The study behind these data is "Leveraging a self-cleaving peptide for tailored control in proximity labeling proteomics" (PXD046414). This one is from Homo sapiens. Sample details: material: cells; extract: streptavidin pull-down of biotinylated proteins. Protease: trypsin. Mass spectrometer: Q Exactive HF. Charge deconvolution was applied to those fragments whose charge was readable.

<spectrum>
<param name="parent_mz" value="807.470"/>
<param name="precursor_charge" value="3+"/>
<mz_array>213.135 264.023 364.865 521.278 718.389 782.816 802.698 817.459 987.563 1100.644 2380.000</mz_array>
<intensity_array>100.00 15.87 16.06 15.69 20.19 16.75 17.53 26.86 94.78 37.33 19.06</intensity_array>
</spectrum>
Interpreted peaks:
718.389: y(6)
817.459: y(7)
987.563: y(9)
1100.644: y(10)
Sequence: LEQGPAAAIGLSLVIGIVMAEVLR
Match probability: 0.60
Not ruled out: something unlisted, probability 0.40
Neutral mass: 2419.388 Da